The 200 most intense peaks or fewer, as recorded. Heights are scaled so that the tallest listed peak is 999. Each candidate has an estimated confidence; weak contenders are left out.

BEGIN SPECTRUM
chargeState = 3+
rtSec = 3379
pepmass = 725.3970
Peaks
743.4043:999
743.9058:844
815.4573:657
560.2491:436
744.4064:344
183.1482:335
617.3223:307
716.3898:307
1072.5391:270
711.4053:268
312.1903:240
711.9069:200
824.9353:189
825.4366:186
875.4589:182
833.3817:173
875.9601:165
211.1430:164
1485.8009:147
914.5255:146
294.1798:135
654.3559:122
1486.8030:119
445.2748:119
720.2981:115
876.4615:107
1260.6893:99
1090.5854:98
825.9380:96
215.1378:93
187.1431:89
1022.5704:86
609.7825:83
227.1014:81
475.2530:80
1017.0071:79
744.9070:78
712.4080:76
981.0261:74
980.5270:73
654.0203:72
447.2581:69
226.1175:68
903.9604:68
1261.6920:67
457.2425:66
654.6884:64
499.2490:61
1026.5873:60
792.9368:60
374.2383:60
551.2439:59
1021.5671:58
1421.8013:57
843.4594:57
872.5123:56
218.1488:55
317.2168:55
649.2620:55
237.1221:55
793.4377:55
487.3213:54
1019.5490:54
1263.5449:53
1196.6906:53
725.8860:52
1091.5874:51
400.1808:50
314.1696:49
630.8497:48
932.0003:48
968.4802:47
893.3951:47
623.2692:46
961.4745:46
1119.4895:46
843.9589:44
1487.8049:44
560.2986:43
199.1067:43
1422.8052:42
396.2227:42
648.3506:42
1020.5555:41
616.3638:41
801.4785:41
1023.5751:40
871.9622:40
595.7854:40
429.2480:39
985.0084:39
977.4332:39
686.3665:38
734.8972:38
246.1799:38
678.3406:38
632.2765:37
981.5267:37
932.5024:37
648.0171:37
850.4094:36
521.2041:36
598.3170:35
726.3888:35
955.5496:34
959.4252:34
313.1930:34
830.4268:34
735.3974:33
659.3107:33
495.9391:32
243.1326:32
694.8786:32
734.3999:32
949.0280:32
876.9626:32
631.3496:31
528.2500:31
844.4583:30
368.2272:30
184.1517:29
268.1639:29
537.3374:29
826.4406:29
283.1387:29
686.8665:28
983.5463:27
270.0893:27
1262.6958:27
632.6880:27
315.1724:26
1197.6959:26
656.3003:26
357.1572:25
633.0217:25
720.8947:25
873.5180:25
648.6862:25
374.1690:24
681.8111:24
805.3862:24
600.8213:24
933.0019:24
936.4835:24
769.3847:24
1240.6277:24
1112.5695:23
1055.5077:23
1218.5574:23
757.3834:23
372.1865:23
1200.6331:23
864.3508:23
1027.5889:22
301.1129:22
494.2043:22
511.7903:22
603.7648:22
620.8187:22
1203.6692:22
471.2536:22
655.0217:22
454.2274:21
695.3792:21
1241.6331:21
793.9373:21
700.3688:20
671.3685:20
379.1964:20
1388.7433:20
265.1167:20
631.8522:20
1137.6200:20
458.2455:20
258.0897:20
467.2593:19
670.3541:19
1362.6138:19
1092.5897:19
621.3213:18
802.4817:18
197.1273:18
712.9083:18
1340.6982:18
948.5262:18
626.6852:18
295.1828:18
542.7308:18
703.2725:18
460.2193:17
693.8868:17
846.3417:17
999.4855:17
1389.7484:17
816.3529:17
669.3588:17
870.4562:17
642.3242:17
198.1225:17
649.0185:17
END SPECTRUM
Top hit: LTPITYPQGLAM(+15.99)AK(+57.02)EIGAVK (probable, 90%)
Modifications: oxidation on M12 and carbamidomethylation on K14 | Elemental formula: C98H164N24O29S | Calculated mass: 2173.1817 Da | Error: -5.7 ppm | Explained intensity: 53% | Bond coverage: 17 of 19 | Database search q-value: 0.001 | Protein match: Ras-related C3 botulinum toxin substrate 1 (Rac1, P63001) | Location: 134-153 | Residues whose order the peaks leave open: L1-T2, V19-K20
Matched peaks:
- 743.4043: y14++
- 743.9058: y14++ isotope
- 744.4064: y14++ 2nd isotope
- 711.4053: y14-CH4SO++
- 312.1903: b3
- 711.9069: y14-CH4SO++ isotope
- 824.9353: y15++
- 825.4366: y15++ isotope
- 875.4589: y16++
- 875.9601: y16++ isotope
- 1485.8009: y14
- 294.1798: b3-H2O
- 654.3559: y18+++ isotope
- 1486.8030: y14 isotope
- 876.4615: y16++ 2nd isotope
- 1260.6893: y12
- 1090.5854: y10
- 825.9380: y15++ 2nd isotope
- 215.1378: b2
- 187.1431: a2
- 475.2530: int. PITY
- 744.9070: y14++ 3rd isotope
- 712.4080: y14-CH4SO++ 2nd isotope
- 981.0261: y18++ isotope
- 980.5270: y18++
- 654.0203: y18+++
- 1261.6920: y12 isotope
- 654.6884: y18+++ 2nd isotope
- 1026.5873: y10-CH4SO
- 792.9368: y15-CH4SO++
- 374.2383: y4
- 1421.8013: y14-CH4SO
- 843.4594: y16-CH4SO++
- 872.5123: y8
- 317.2168: y3
- 793.4377: y15-CH4SO++ isotope
- 487.3213: y5
- 1019.5490: y9
- 1196.6906: y12-CH4SO
- 1091.5874: y10 isotope
- 630.8497: y12++
- 932.0003: y17++
- 843.9589: y16-CH4SO++ isotope
- 1487.8049: y14 2nd isotope
- 1422.8052: y14-CH4SO isotope
- 396.2227: int. PQGL
- 1020.5555: y9 isotope
- 616.3638: y6
- 801.4785: y7
- 686.3665: y13-NH3++
- 734.8972: y14-NH3++
- 246.1799: y2
- 981.5267: y18++ 2nd isotope
- 932.5024: y17++ isotope
- 955.5496: y9-CH4SO
- 313.1930: b3 isotope
- 735.3974: y14-NH3++ isotope
- 694.8786: y13++
- 734.3999: y14-H2O++
- 949.0280: y18-CH4SO++ isotope
- 876.9626: y16++ 3rd isotope
- 631.3496: y12++ isotope
- 844.4583: y16-CH4SO++ 2nd isotope
- 826.4406: y15++ 3rd isotope
- 283.1387: int. PQG
- 686.8665: y13-NH3++ isotope
- 1262.6958: y12 2nd isotope
- 1197.6959: y12-CH4SO isotope
- 873.5180: y8 isotope
- 933.0019: y17++ 2nd isotope
- 1027.5889: y10-CH4SO isotope
- 1203.6692: y11
- 655.0217: y18+++ 3rd isotope
- 695.3792: y13++ isotope
- 793.9373: y15-CH4SO++ 2nd isotope
- 671.3685: b6-H2O
- 1388.7433: y13
- 631.8522: y12++ 2nd isotope
- 1137.6200: b11-H2O
- 467.2593: int. PQGLA
- 1092.5897: y10 2nd isotope
- 802.4817: y7 isotope
- 197.1273: b2-H2O
- 712.9083: y14-CH4SO++ 3rd isotope
- 948.5262: y18-CH4SO++
- 295.1828: b3-H2O isotope
- 1389.7484: y13 isotope

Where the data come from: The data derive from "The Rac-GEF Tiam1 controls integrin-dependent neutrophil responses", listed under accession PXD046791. Derived from Mus musculus. Sample conditions: material: neutrophils; treatment: fMLP; bait GST-Rac1-G15A; extract: GST-Rac1-G15A pull-down, high-pH reversed-phase fractions. Proteolytic enzyme: trypsin. Measured on Orbitrap Fusion Lumos (HCD).